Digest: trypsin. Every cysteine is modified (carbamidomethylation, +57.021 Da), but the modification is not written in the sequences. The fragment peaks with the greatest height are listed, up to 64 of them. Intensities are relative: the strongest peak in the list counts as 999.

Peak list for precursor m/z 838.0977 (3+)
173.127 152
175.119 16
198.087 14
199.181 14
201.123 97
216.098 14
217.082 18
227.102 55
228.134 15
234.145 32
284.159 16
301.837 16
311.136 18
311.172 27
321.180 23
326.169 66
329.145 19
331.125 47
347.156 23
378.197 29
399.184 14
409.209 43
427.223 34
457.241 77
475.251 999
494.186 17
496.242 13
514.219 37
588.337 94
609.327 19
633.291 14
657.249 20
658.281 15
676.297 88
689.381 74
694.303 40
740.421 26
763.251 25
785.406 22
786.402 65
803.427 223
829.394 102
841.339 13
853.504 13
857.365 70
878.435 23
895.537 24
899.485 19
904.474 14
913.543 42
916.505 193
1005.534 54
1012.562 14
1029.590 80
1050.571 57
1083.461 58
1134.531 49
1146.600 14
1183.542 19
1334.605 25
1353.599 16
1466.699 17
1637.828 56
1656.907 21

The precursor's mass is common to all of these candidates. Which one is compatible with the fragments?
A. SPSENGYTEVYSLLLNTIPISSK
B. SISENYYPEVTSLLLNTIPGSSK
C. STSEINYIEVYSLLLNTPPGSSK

SISENYYPEVTSLLLNTIPGSSK, labeled B. In terms of matched b and y ions, the counts are 2 for A, 13 for B and 4 for C.

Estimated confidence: 99%
Matched peaks:
a2	173.13
int NT-H2O	198.09
b2	201.12
int NT	216.10
int SE	217.08
int PE	227.10
int LN	228.13
y2	234.15
y3	321.18
int PEV	326.17
int PGSS	329.15
int SEN	331.13
y4	378.20
b4-H2O	399.18
y5-H2O	457.24
y5	475.25
int SENY	494.19
b5-NH3	514.22
y6	588.34
b6-H2O	676.30
y7	689.38
b6	694.30
y8-H2O	785.41
y8-NH3	786.40
y8	803.43
b7	857.37
y9-NH3	899.49
y9	916.51
y10-NH3	1012.56
y10	1029.59
b9	1083.46